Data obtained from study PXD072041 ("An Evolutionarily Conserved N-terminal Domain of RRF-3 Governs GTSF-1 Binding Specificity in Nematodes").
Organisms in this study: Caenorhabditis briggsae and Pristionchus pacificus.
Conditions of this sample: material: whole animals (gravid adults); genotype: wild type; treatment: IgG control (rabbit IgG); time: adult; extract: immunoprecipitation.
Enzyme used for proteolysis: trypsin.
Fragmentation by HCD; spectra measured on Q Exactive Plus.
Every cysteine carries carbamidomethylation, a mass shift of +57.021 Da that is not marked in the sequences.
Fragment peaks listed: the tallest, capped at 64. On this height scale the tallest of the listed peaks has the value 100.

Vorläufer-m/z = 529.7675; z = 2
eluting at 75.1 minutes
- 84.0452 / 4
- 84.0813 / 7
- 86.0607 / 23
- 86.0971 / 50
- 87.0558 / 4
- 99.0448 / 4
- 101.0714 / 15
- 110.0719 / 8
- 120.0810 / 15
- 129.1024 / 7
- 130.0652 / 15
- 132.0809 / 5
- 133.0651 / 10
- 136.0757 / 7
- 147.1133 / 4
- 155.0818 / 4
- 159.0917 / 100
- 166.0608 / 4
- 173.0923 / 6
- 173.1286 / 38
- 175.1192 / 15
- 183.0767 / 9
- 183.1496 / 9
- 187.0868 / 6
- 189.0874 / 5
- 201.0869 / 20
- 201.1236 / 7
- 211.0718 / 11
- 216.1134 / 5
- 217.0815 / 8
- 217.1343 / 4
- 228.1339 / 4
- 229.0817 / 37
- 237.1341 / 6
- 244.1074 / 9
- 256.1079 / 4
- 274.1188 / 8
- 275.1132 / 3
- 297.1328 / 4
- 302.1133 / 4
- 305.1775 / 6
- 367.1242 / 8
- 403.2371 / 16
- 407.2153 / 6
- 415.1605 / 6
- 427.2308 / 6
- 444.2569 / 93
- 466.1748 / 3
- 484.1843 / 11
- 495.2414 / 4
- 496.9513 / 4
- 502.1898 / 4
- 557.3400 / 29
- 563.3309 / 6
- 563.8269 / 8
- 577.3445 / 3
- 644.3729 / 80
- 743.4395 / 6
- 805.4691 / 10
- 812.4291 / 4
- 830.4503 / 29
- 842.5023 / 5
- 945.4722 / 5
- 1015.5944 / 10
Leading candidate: (ac)-ADWSLPTAR
ID confidence: 85%
Modifications: acetylation on the N-terminus
Elemental formula: C47H71N13O15
Mass error: +1.1 ppm
Cleavages seen: 6 of 8
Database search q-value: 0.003
Source protein: Vdac-1 (WBGene00091110, A0A2A6BH84)
Species: Pristionchus pacificus
Order not fixed by the main ion series: P6-A8
What each peak is:
159.0917: W immonium
444.2569: y4
644.3729: y6
86.0971: L/I immonium
173.1286: internal-SL-28
229.0817: b2
830.4503: y7
557.3400: y5
86.0607: a1
201.0869: a2
175.1192: y1
484.1843: b4-18
211.0718: b2-18
274.1188: internal-WS
201.1236: internal-SL
415.1605: b3
427.2308: y4-17
407.2153: y7-17^2+
173.0923: internal-TA
945.4722: y8
502.1898: b4
256.1079: internal-WS-18
302.1133: internal-DW
155.0818: internal-TA-18